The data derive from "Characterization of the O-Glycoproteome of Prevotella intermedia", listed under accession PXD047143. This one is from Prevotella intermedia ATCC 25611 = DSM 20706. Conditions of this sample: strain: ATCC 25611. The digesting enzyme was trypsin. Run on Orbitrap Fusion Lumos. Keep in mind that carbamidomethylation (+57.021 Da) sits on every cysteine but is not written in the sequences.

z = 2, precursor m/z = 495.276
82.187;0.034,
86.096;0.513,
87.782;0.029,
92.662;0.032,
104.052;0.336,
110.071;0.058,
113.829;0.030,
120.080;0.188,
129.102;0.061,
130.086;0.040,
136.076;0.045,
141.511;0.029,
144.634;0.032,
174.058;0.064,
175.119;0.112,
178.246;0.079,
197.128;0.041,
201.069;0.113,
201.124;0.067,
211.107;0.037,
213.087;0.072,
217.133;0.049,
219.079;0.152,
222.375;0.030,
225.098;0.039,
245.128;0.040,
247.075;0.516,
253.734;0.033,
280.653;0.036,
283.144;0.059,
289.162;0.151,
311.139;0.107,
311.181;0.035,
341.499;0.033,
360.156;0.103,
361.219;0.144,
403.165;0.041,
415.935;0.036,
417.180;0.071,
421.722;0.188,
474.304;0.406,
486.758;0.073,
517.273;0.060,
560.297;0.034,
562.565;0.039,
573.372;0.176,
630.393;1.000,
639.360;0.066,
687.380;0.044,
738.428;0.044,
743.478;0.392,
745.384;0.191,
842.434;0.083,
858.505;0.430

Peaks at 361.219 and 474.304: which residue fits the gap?
The interval measures 113.085 and matches leucine or isoleucine (L/I), residue mass 113.084.

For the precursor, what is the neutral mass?
A neutral mass of 988.537 Da follows from (m/z − 1.00728) × 2.

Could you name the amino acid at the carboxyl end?
R (arginine).

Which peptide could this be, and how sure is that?
MDIGVISVR
Match confidence: 0.99

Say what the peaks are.
630.393  y6+
247.075  b2+
86.096  Imm-L/I
858.505  y8+
474.304  y4+
743.478  y7+
104.052  Imm-M
573.372  y5+
219.079  a2+
361.219  y3+
175.119  y1+
360.156  b3+
486.758  p-NH3++
417.180  b4+
201.124  internal-IS

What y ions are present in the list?
y1, y3, y4, y5, y6, y7 and y8.

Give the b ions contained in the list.
b2, b3 and b4.

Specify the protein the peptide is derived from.
ATP synthase subunit delta (atpH, A0A2D3L419), residues 1 to 9.